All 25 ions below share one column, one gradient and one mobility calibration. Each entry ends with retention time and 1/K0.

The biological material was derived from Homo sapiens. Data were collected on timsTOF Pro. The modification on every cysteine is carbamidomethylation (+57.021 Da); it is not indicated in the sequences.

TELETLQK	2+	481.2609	28.9	0.830
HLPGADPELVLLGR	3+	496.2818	66.0	0.828
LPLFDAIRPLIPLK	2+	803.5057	98.9	1.125
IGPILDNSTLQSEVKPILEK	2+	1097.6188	75.3	1.297
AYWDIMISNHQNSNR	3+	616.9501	57.0	0.862
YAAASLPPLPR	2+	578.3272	54.8	0.902
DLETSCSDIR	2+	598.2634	33.1	0.922
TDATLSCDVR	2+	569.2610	28.6	0.889
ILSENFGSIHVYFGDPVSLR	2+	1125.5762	85.3	1.257
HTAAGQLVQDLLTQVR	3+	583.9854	77.9	0.855
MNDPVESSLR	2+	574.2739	39.4	0.885
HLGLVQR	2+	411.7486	20.2	0.786
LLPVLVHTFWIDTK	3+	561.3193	87.7	0.834
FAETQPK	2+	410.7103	15.7	0.785
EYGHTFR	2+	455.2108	15.8	0.827
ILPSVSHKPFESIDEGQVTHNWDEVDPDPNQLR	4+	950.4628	67.1	1.124
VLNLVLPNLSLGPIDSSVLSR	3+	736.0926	104.7	0.922
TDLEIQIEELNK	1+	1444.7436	65.1	0.805
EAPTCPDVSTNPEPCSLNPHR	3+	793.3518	41.9	0.964
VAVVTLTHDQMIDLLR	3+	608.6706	77.3	0.894
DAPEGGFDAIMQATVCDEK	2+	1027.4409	78.0	1.204
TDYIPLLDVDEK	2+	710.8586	76.2	0.996
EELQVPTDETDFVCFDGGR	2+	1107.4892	76.1	1.217
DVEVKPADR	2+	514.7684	18.2	0.887
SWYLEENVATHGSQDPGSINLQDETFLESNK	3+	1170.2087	77.7	1.113